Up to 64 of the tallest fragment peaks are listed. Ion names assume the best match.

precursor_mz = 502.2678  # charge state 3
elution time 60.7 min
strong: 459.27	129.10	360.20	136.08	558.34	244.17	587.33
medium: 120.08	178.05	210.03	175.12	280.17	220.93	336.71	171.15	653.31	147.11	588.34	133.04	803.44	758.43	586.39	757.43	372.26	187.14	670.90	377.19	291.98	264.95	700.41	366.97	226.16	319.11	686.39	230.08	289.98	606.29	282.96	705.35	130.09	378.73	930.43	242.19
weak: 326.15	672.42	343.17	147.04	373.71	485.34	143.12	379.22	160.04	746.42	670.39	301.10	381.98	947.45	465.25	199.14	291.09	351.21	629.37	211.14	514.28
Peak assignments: {"y1": 175.12, "y3": 360.20, "y4": 459.27, "y5": 558.34, "y6": 629.37, "y7": 686.39, "b2": 230.08, "b5": 606.29, "b6": 705.35, "b9": 947.45, "y3-NH3": 343.17, "b9-NH3": 930.43, "immonium F": 120.08}
Best match: DNTKFVNGAVVGQR
Chance of being right: 0.99
Modifications: none
Elemental formula: C64H105N21O21
Monoisotopic mass: 1503.7794 Da
Matched intensity: 31%
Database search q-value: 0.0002
Neutral mass: 1503.782 Da
Further peaks fit a co-eluting peptide: YGRPLLGC[Carbamidomethyl]TIKPK (3+, m/z 501.62): y1 147.11, y2 244.17, y3 372.26, b3 377.19, y4 485.34, y5 586.39, b5 587.33, b6 700.41, y6 746.42, b7 757.43, y7 803.44

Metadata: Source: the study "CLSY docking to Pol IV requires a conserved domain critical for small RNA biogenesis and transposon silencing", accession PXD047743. The sample was sourced from Arabidopsis thaliana. Cleavage enzyme: trypsin. Source instrument: Q Exactive.